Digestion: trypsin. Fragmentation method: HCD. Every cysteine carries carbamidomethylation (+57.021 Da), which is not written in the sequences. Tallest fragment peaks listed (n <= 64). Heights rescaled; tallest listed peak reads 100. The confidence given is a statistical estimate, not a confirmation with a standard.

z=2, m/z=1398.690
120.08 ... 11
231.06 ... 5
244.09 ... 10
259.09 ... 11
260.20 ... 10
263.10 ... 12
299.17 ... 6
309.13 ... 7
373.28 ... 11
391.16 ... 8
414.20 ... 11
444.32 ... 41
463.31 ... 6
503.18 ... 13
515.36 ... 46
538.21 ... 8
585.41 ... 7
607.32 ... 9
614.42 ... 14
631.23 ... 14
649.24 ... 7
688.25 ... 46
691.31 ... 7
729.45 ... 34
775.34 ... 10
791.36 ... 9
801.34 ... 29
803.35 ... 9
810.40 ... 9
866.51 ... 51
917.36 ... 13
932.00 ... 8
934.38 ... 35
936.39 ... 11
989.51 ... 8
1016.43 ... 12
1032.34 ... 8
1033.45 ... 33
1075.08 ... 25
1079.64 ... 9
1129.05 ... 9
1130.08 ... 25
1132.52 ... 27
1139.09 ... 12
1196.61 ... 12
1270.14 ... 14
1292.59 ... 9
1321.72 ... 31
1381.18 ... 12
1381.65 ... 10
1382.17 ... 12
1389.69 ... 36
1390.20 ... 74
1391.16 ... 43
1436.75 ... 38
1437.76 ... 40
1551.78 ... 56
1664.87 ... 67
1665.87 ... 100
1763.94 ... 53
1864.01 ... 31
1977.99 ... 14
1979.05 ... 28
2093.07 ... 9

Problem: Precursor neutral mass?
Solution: The m/z less the proton mass (1.00728), all multiplied by 2, is 2795.365 Da.

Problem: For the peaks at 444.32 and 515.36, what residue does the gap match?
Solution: Observed 71.04, residue mass 71.04, matched to alanine (A).

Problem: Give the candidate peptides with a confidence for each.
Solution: EEFDQGLDVVLDDNQNVHDVAALLK
Reliability: 0.99

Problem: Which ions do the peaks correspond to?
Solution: 120.08 -> F immonium | 231.06 -> internal-DD | 244.09 -> internal-DQ | 259.09 -> b2 | 260.20 -> y2 | 263.10 -> internal-FD | 373.28 -> y3 | 391.16 -> internal-FDQ | 414.20 -> internal-DQGL | 444.32 -> y4 | 503.18 -> b4-H2O | 515.36 -> y5 | 614.42 -> y6 | 631.23 -> b5-H2O | 649.24 -> b5 | 688.25 -> b6-H2O | 729.45 -> y7 | 801.34 -> b7-H2O | 866.51 -> y8 | 917.36 -> b8-NH3 | 932.00 -> y17++ | 934.38 -> b8 | 989.51 -> y18++ | 1016.43 -> b9-NH3 | 1033.45 -> b9 | 1079.64 -> y10 | 1130.08 -> y21-NH3++ | 1132.52 -> b10 | 1321.72 -> y12 | 1389.69 -> parent-H2O++ | 1390.20 -> parent-NH3++ | 1436.75 -> y13 | 1437.76 -> y13 isotope | 1551.78 -> y14 | 1664.87 -> y15 | 1665.87 -> y15 isotope | 1763.94 -> y16

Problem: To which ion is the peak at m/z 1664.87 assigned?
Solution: Assignment for m/z 1664.87: y15, i.e. the last 15 residues (LDDNQNVHDVAALLK), charge 1+.

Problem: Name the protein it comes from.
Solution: Rho GTPase-activating protein 36 (ARHGAP36, Q6ZRI8), residues 271 to 295.

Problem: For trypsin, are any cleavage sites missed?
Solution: No.